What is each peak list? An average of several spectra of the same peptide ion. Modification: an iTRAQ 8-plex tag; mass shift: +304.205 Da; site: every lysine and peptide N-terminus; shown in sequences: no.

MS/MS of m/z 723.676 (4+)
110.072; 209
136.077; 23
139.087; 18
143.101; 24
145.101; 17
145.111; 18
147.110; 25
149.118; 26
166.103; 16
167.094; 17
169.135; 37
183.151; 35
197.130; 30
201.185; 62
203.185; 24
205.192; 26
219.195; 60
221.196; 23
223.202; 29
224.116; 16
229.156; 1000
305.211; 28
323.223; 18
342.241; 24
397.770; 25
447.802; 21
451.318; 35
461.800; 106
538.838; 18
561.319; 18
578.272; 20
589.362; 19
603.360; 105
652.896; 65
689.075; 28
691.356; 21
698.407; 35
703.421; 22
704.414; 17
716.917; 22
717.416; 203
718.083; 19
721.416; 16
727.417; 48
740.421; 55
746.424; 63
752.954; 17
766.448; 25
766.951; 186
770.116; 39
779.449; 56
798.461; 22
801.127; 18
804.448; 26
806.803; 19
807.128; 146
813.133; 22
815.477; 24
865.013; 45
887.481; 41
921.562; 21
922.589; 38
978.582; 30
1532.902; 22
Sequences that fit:
#1 GKQPGEVEVPVIGGHSGVTILPL - 99%
Share of listed intensity explained: 69%
Backbone bonds with an ion: 18 of 22
Protein: Malate dehydrogenase (mdh, P61889)
Order not fixed by the main ion series: G1-K2, P4-G5, P22-L23
Marked peaks:
  110.072 imm H
  169.135 internal VP-CO
  197.130 internal VP
  229.156 y2
  305.211 cleaved tag
  342.241 y3
  397.770 b2^2+
  461.800 b3^2+
  538.838 b5^2+
  561.319 internal PVIGGH
  603.360 b6^2+
  652.896 b7^2+
  698.407 b15^3+
  717.416 b8^2+
  727.417 b16^3+
  746.424 b17^3+
  766.951 b9^2+
  779.449 b18^3+
  813.133 b19^3+
  815.477 b10^2+
  865.013 b11^2+
  921.562 b12^2+
  922.589 b3
  978.582 b14^2+
  1532.902 b9

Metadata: Derived from Escherichia coli. These are HCD spectra.